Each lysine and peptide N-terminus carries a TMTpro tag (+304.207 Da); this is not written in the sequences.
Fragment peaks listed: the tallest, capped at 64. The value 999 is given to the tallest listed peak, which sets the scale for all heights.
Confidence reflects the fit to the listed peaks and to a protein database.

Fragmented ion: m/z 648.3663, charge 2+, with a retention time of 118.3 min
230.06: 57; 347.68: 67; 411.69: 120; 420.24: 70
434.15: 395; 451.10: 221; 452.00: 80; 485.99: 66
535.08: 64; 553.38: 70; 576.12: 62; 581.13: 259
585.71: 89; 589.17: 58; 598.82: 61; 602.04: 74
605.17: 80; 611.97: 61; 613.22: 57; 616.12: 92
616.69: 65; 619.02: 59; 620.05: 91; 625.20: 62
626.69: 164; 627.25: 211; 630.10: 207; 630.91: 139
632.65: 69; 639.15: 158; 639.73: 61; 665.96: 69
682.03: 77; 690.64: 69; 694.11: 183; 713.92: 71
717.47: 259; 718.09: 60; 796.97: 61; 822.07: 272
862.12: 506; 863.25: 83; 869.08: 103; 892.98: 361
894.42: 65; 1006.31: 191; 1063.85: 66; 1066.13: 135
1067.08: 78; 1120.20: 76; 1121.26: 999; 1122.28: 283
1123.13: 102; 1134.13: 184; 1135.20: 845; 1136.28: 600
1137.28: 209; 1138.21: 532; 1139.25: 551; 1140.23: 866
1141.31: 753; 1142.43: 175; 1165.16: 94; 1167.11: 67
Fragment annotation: {"b1": 434.15, "b2": 581.13, "y5": 602.04, "prec-H2O^2": 639.15, "b3": 694.11, "b4": 822.07, "y7": 862.12, "y7 iso1": 863.25, "b6": 1006.31, "b7": 1121.26, "b7 iso1": 1122.28}
First choice: EFLQAIDR - 95%
Precursor mass error: -2.0 ppm; Bond coverage: 6 of 7; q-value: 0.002; Measured neutral mass: 1294.718 Da; Stretches of unproven order: A5-I6

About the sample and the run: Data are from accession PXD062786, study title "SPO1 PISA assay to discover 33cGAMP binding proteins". Species sampled: Bacillus phage SPO1. Conditions of this sample: material: phage-infected cell lysate; extract: soluble protein after heat treatment (PISA); multiplexed conditions: buffer control, 3′3′-cGAMP 200 µM, 3′3′-cGG 200 µM; heat gradient 48–58 °C. The peptides come from proteins digested with trypsin. MS/MS on Orbitrap Eclipse, fragmentation by CID. Fragment tolerance: 0.5 m/z.